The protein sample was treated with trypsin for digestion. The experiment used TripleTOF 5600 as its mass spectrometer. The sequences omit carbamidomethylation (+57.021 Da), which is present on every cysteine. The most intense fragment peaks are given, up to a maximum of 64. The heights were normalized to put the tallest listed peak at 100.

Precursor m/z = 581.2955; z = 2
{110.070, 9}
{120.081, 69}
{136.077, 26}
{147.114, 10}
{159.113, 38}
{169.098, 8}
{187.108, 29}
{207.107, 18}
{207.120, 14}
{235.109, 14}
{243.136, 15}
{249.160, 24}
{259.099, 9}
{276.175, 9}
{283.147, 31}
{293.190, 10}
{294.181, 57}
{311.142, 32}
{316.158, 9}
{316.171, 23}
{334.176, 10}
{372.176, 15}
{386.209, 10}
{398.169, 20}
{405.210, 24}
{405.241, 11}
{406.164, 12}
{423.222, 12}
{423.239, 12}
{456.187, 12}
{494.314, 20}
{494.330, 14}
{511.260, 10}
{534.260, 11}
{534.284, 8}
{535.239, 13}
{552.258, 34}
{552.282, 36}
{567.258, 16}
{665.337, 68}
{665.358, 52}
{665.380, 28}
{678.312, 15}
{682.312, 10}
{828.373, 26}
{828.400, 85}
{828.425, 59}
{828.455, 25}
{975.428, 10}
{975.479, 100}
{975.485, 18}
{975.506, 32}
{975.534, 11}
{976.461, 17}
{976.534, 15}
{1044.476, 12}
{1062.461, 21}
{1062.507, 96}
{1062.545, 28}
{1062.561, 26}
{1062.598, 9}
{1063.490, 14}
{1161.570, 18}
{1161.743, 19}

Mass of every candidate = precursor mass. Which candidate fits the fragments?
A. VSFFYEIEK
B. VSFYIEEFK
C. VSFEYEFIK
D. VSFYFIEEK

Option B. b and y ions matched in the spectrum: 6 for A, 10 for B, 6 for C and 7 for D.

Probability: 0.99
Peak identities: {"120.081": "imm F", "136.077": "imm Y", "147.114": "y1", "159.113": "a2", "169.098": "b2-18", "187.108": "b2", "294.181": "y2", "316.171": "b3-18", "334.176": "b3", "372.176": "IEE internal", "398.169": "SFY internal", "405.210": "y3-18", "406.164": "EEF internal", "423.222": "y3", "534.260": "y4-18", "535.239": "y4-17", "552.258": "y4", "665.358": "y5", "828.425": "y6", "975.485": "y7", "1062.507": "y8"}